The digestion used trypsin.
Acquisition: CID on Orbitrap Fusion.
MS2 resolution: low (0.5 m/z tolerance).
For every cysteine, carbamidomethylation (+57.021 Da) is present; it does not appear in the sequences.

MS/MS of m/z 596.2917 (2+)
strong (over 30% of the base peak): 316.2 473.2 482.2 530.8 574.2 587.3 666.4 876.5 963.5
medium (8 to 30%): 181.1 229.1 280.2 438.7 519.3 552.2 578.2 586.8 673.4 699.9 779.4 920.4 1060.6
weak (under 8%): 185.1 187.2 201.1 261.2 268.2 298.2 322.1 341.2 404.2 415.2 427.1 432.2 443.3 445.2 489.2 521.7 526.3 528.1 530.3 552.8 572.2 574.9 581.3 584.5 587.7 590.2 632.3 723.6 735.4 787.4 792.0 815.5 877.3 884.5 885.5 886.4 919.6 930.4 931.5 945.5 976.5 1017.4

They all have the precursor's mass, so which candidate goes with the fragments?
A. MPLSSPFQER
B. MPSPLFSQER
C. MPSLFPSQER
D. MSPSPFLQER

Selected: B, MPSPLFSQER.

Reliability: confident, 99%
Assignments: 432.2 y_3 | 519.3 y_4 | 666.4 y_5 | 779.4 y_6 | 876.5 y_7 | 438.7 y_7++ | 963.5 y_8 | 482.2 y_8++ | 1060.6 y_9 | 530.8 y_9++ | 229.1 b_2 | 316.2 b_3 | 526.3 b_5 | 673.4 b_6 | 1017.4 b_9 | 415.2 y_3-NH3 | 945.5 y_8-H2O | 473.2 y_8-H2O++ | 298.2 b_3-H2O | 201.1 a_2 | 587.3 parent-H2O++ | 877.3 y_7 13C